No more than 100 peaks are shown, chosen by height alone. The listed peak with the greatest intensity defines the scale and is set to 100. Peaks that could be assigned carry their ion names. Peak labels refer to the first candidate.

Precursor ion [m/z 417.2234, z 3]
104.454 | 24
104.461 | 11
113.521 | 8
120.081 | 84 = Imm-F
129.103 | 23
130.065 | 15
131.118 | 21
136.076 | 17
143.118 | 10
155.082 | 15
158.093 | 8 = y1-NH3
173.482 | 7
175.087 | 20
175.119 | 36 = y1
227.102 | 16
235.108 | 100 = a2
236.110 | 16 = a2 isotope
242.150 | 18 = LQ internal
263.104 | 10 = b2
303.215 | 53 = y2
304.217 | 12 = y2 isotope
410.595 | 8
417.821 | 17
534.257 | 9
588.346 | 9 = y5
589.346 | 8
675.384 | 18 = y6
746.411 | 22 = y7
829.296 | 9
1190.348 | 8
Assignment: DFLQASGLDKR
Match confidence: very high
Modifications: none
Elemental formula: C54H88N16O18
Calculated mass: 1248.6463 Da
Mass error: +1.7 ppm
Matched intensity: 61%
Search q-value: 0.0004
Taxon: Bordetella bronchiseptica
Observed mass: 1248.648 Da
Order taken from the database: D1-F2, L3-Q4, G7-D9

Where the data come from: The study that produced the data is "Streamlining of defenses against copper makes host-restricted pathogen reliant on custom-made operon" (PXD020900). This sample is of Bordetella bronchiseptica origin. The sample: material: cells; medium: Stainer-Scholte medium. Proteins were subjected to digestion with trypsin. Acquisition instrument: Q Exactive.